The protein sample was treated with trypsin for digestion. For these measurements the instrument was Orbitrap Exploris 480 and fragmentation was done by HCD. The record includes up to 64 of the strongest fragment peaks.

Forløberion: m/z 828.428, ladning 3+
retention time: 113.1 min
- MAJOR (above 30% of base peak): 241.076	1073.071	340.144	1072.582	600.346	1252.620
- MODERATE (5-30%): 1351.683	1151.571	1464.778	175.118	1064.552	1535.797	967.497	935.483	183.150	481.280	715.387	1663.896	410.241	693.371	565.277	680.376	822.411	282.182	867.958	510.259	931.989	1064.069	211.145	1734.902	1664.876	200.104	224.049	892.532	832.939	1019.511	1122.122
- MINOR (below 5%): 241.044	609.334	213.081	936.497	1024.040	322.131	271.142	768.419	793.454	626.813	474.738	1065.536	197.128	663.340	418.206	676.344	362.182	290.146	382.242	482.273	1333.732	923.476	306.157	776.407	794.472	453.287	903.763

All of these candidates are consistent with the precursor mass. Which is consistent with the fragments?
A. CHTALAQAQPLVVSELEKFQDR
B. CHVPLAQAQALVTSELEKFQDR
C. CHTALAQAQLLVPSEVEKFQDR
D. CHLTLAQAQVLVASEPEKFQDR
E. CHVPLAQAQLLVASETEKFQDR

Which one? B, CHVPLAQAQALVTSELEKFQDR.

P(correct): 99%
Ion assignments:
mz,ion
175.12,y1+
290.15,y2+
418.21,y3+
565.28,y4+
693.37,y5+
822.41,y6+
935.48,y7+
1064.55,y8+
1151.57,y9+
1252.62,y10+
626.81,y10++
1351.68,y11+
676.34,y11++
1464.78,y12+
1535.80,y13+
768.42,y13++
1663.90,y14+
1734.90,y15+
867.96,y15++
931.99,y16++
967.50,y17++
1024.04,y18++
1072.58,y19++
715.39,y19+++
1122.12,y20++
241.08,b2+
340.14,b3+
474.74,b9++
1019.51,b10+
510.26,b10++
923.48,y16-NH3++
1064.07,y19-NH3++
322.13,b3-H2O+
213.08,a2+
183.15,internal-PL-CO
197.13,internal-VP
200.10,internal-AQ
211.15,internal-PL
271.14,internal-AQA
282.18,internal-PLA
410.24,internal-PLAQ
481.28,internal-PLAQA
609.33,internal-PLAQAQ